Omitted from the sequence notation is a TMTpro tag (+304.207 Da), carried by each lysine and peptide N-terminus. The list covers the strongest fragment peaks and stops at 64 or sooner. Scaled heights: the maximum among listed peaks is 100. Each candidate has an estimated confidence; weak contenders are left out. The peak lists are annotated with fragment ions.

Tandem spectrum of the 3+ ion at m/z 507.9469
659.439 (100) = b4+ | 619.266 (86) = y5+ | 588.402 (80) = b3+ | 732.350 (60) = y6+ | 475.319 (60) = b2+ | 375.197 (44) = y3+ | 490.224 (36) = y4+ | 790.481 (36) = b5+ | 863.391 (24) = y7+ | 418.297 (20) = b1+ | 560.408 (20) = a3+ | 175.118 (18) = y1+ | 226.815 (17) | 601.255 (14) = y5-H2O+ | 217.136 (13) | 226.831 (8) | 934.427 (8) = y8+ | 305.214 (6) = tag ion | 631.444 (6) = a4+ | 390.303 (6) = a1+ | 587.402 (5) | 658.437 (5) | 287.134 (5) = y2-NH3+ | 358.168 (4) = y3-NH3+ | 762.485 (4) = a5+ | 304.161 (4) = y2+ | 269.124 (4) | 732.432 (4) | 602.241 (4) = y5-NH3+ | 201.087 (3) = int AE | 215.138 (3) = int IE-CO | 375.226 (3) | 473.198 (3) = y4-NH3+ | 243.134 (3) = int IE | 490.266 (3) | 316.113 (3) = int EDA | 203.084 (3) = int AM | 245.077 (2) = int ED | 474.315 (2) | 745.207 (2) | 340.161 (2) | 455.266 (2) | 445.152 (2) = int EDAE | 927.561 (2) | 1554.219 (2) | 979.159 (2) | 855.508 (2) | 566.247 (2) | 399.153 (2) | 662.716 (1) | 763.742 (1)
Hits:
- IGLAMIEDAER 0.99
Calculated monoisotopic mass: 1520.8193 Da
Matched intensity: 89%
Backbone bonds with an ion: 10 of 10
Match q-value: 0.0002
Source protein: cysteine synthase (Bd1710, Q6MMC6)
Protein positions: 47-57
Residues the ladder does not order: none

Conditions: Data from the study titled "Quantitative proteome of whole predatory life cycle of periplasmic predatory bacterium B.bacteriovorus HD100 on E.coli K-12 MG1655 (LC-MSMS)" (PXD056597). Sample: Bdellovibrio bacteriovorus HD100. Sample details: strain: HD100 and K-12 MG1655; material: cell pellet; genotype: wild type; medium: Ca/HEPES buffer. Protease used: trypsin. Instrument of acquisition: Orbitrap Fusion Lumos.